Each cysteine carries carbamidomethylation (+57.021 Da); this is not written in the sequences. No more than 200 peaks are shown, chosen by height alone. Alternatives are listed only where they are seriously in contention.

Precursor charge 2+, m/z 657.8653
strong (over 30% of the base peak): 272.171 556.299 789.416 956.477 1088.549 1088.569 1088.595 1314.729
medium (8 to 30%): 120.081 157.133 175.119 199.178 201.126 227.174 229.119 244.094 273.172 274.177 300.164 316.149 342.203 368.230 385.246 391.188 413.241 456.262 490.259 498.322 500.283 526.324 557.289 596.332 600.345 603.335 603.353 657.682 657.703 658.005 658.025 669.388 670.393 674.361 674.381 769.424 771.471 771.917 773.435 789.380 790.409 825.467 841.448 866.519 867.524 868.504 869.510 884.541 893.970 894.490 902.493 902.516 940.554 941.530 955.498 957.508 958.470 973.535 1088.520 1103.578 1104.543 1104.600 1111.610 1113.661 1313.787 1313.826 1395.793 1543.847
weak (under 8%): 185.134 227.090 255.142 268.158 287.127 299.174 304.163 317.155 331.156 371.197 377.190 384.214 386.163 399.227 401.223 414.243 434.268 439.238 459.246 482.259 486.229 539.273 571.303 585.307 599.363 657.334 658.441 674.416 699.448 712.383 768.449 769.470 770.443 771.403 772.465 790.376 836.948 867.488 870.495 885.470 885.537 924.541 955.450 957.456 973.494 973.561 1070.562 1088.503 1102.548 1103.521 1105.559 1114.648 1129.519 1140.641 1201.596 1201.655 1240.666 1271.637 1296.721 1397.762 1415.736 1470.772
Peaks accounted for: 175.119 y_1 +R, 304.163 y_2 +E, 391.188 y_3 +S, 490.259 y_4 +V, 603.353 y_5 +L, 674.381 y_6 +A, 789.416 y_7 +D, 902.493 y_8 +L, 973.535 y_9 +A, 1088.549 y_10 +D, 1201.655 y_11 +L, 227.174 b_2 +LL, 342.203 b_3 +D, 413.241 b_4 +A, 526.324 b_5 +L, 712.383 b_7 +DA, 825.467 b_8 +L, 924.541 b_9 +V, 771.403 y_7-H2O, 885.470 y_8-NH3, 1070.562 y_10-H2O, 199.178 a_2, 385.246 a_4, 1314.729 parent, 316.149 VSE internal, 414.243 b_4 M+1
Proposed sequence: LLDALDALVSER (near certain, 99%)
Chemical formula: C57H99N15O20 | Calculated monoisotopic mass: 1313.7191 Da | Bond coverage: 11 of 11 | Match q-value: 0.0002 | Order taken from the database: none

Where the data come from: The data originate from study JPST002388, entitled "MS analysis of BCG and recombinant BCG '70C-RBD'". Experimental condition: organism: Mycobacterium bovis BCG; medium: Sauton medium; extract: SDS-PAGE gel band, in-gel trypsin digest. Protein digestion was performed with trypsin. Spectrometer: TripleTOF 5600.